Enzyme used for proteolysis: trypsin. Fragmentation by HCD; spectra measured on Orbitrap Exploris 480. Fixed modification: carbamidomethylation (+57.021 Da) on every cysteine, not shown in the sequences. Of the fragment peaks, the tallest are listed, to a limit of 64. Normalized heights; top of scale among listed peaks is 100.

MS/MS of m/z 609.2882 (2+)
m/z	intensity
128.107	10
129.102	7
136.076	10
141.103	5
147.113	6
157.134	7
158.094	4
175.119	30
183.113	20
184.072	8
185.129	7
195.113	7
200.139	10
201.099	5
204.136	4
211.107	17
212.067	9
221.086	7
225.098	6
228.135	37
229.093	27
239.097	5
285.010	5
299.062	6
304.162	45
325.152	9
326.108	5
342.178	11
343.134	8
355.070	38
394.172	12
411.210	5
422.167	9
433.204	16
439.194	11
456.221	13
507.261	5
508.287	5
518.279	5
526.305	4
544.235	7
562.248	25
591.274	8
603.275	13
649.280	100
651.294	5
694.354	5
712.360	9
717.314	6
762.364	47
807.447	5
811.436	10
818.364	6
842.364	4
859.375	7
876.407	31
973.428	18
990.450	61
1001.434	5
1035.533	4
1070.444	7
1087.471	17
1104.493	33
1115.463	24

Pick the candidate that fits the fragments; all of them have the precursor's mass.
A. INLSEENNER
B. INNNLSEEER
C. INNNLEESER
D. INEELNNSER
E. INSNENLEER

Result: B, INNNLSEEER. How many b and y ions does each candidate match? 6 for A, 12 for B, 10 for C, 5 for D and 6 for E.

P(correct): 0.90
Peak identities:
- y1+, 175.12
- y2+, 304.16
- y3+, 433.20
- y4+, 562.25
- y5+, 649.28
- y6+, 762.36
- y7+, 876.41
- y8+, 990.45
- y9+, 1104.49
- b2+, 228.14
- b3+, 342.18
- b4+, 456.22
- y1-NH3+, 158.09
- y4-H2O+, 544.24
- y7-NH3+, 859.38
- y8-NH3+, 973.43
- y9-NH3+, 1087.47
- b2-NH3+, 211.11
- b3-NH3+, 325.15
- b4-NH3+, 439.19
- a2+, 200.14
- internal NN-CO, 201.10
- internal NN, 229.09
- internal NNN, 343.13